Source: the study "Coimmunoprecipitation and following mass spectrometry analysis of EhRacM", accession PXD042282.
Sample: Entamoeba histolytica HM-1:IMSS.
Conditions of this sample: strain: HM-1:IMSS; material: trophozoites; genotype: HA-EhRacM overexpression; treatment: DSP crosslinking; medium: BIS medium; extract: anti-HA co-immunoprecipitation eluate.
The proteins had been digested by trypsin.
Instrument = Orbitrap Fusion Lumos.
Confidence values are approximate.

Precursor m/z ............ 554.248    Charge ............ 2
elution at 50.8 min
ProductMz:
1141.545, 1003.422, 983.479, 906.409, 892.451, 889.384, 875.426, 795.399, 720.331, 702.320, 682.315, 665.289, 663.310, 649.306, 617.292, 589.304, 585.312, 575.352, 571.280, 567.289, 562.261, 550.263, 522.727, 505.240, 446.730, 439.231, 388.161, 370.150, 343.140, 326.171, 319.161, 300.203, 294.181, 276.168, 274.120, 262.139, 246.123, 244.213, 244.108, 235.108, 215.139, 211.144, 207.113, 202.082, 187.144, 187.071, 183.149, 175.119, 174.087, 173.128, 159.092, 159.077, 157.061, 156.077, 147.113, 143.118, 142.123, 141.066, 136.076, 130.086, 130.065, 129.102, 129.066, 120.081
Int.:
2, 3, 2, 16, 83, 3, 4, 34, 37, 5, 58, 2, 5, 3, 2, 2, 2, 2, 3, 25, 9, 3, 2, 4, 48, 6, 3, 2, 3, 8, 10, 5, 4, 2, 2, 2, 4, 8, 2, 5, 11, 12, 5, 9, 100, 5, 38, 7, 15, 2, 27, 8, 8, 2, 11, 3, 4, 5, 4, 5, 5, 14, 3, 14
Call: NSWGTGWGDK
Est. probability: 99%
PTMs: none; Elemental formula: C49H66N14O16; Share of listed intensity explained: 24%; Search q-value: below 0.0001; Protein: Cysteine proteinase 2 (CP2, Q01958); Protein's organism: Entamoeba histolytica; Neutral mass: 1106.481 Da
Assignments:
mz,ion
129.10,y1-18
130.09,y1-17
147.11,y1
159.09,immonium W
174.09,a2
202.08,b2
262.14,y2
319.16,y3
370.15,b3-18
388.16,b3
505.24,y4
562.26,y5
663.31,y6
702.32,y7-18
720.33,y7
889.38,y8-17
906.41,y8